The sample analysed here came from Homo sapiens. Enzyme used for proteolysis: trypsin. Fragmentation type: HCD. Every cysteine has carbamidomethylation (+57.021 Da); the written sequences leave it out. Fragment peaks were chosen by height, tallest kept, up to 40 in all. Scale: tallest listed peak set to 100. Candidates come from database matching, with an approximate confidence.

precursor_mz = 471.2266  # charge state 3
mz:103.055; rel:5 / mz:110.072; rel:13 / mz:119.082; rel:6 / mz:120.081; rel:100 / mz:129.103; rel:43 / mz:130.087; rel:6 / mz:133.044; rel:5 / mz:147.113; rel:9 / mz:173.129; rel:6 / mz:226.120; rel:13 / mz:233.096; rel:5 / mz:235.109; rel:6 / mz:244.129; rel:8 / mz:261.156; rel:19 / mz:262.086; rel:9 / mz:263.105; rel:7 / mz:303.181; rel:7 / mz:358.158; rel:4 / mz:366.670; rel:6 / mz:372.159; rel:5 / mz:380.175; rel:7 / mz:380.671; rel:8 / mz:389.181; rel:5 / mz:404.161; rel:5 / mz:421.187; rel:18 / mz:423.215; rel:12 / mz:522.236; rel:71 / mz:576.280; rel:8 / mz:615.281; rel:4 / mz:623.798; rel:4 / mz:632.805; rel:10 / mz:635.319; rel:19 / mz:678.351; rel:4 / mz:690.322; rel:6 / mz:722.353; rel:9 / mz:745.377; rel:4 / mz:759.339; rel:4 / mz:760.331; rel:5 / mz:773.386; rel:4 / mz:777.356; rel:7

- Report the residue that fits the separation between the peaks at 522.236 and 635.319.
  The peaks are 113.083 apart, matching leucine or isoleucine (L/I) with residue mass 113.084.

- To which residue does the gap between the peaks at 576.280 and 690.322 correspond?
  Observed difference: 114.042. Matching residue: asparagine (N). Residue mass: 114.043.

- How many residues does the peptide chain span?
  The peptide is 12 residues long.

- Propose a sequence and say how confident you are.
  FDKGQNSLTCNK (confidence 0.99)

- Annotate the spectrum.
  120.081 F immonium, 129.103 y1-H2O, 130.087 y1-NH3, 133.044 C(cam) immonium, 147.113 y1, 235.109 a2, 244.129 y2-NH3, 261.156 y2, 262.086 internal-TC, 263.105 b2, 380.175 b7-H2O++, 380.671 b7-NH3++, 389.181 b7++, 404.161 y3-NH3, 421.187 y3, 522.236 y4, 576.280 b5, 623.798 y11-H2O++, 632.805 y11++, 635.319 y5, 690.322 b6, 722.353 y6, 759.339 b7-H2O, 760.331 b7-NH3, 777.356 b7

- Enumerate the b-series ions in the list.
  b2, b5, b6 and b7.

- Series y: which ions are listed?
  y1, y2, y3, y4, y5, y6 and y11.

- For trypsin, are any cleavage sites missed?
  Missed cleavage count: 1; located after K3.